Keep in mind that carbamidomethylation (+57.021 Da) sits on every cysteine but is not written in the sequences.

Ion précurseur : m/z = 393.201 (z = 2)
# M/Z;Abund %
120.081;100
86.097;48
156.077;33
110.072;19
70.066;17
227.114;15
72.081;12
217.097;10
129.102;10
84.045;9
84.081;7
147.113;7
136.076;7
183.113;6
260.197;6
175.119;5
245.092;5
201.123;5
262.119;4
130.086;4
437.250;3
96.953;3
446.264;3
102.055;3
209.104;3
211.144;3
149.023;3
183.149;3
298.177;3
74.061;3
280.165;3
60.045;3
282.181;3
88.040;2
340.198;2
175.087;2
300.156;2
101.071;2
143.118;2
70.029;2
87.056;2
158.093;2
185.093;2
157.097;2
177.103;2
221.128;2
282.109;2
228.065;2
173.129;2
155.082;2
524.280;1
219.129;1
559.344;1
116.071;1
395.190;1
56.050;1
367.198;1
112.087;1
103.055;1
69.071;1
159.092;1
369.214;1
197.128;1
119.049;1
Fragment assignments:
* 156.077 = y1 +H
* 227.114 = y2 +A
* 340.198 = y3 +L
* 437.250 = y4 +P
* 219.129 = y4 2+
* 524.280 = y5 +S
* 262.119 = b2 +FN
* 209.104 = y2-H2O
* 245.092 = b2-NH3
* 157.097 = internal SP-CO
* 183.149 = internal PL-CO
* 185.093 = internal SP
* 211.144 = internal PL
* 280.165 = internal SPL-H2O
* 282.181 = internal PLA
* 298.177 = internal SPL
* 369.214 = internal SPLA
* 60.045 = S immonium
* 70.066 = P immonium
* 86.097 = L/I immonium
* 87.056 = N immonium
* 110.072 = H immonium
* 120.081 = F immonium
Sequence: FNSPLAH, probable
Calculated mass: 784.3868 Da
Share of listed intensity explained: 66%
Cleavages seen: 5 of 6
Order not shown by the fragments: F1-N2

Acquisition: The peptides result from digestion with trypsin. The spectra were recorded with HCD fragmentation.